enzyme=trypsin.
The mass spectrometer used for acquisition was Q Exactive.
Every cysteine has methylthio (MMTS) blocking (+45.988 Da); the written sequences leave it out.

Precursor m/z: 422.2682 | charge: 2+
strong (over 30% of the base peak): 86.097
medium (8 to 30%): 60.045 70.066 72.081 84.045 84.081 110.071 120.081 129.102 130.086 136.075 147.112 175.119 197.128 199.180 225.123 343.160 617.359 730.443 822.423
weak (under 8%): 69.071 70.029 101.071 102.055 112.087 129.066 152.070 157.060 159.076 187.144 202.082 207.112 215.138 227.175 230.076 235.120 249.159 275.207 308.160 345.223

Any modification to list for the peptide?
Negative.

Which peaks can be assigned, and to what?
- y1, 147.112
- y2, 275.207
- y5, 617.359
- y6, 730.443
- b2, 227.175
- y1-H2O, 129.102
- y1-NH3, 130.086
- a2, 199.180
- internal ND-CO, 202.082
- internal ND, 230.076
- internal LND, 343.160
- Imm-K-NH3, 84.081
- Imm-L/I, 86.097

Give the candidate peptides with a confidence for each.
ILNDLKK
Confidence in the match: 0.90
Alternatives: nothing close

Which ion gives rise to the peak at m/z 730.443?
The ion y6 accounts for m/z 730.443: the last 6 residues (LNDLKK), charge 1+.

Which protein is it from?
Phenylalanine--tRNA ligase alpha subunit (FRS2, P15625), residues 158 to 164; the same sequence is also encoded elsewhere (other genes: 1).

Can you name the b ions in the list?
b2.